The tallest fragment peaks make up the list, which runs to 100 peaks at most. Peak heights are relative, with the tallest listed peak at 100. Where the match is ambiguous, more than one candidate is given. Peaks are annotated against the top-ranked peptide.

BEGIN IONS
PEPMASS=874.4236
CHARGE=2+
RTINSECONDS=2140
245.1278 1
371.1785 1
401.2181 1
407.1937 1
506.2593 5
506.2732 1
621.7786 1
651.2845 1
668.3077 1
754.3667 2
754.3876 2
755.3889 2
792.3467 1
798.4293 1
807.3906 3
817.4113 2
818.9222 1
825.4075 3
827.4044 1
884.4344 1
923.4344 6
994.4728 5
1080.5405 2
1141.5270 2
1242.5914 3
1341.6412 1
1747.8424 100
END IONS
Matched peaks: 245.1278 (y2-NH3) | 407.1937 (b3) | 506.2593 (b4) | 651.2845 (y6-NH3) | 668.3077 (y6) | 754.3667 (b6) | 807.3906 (b7-H2O) | 825.4075 (b7) | 923.4344 (y9) | 994.4728 (y10) | 1080.5405 (b10) | 1141.5270 (y11) | 1242.5914 (y12) | 1341.6412 (y13) | 1747.8424 (p)
Top candidate: DKYVTFAPSAPGHDSR - fairly confident, 90%
Mods: none
Elemental formula: C77H114N22O25
Monoisotopic mass: 1746.8325 Da
Mass error: +0.1 ppm
Cleavages seen: 6 of 15
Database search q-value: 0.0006
Species: Flavobacterium johnsoniae
Precursor neutral mass: 1746.833 Da
Residues the ladder does not order: D1-Y3, P8-A10, P11-R16

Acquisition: The material is from Flavobacterium johnsoniae. Sample conditions: medium: CYE medium. Proteolysis: trypsin. Instrument for these spectra: timsTOF Pro.